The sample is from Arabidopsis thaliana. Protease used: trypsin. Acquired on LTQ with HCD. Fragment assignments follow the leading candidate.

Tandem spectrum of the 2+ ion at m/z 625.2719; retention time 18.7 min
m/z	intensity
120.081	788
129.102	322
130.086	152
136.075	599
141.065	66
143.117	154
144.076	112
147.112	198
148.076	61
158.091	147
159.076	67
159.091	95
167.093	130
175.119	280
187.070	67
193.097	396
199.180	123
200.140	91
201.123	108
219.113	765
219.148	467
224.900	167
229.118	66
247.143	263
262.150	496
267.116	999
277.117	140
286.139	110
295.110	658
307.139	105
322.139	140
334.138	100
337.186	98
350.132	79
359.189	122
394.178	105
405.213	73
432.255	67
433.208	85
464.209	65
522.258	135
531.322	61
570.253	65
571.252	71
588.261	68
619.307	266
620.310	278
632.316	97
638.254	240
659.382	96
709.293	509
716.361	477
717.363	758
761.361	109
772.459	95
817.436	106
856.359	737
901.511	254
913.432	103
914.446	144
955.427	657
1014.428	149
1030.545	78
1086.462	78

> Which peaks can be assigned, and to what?
y1 = 175.119; y2 = 262.150; y4 = 464.209; y5 = 638.254; y6 = 709.293; y7 = 856.359; y8 = 955.427; y9 = 1086.462; b2 = 295.110; b3 = 394.178; y1-NH3 = 158.091; a2 = 267.116; int. FA = 219.113; int. VF-CO = 219.148; int. VF = 247.143; imm(F) = 120.081; imm(Y) = 136.075

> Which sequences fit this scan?
YMVFAC(pam)SDSR, fairly high, 90%

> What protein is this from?
Beta carbonic anhydrase 1, chloroplastic (BCA1, P27140), residues 162 to 171 (not unique: other genes encoding it, 7).

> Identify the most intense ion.
Peak at m/z 267.116, assigned a2: the first 2 residues (YM), charge 1+, minus CO.

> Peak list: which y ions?
y1, y2, y4, y5, y6, y7, y8 and y9.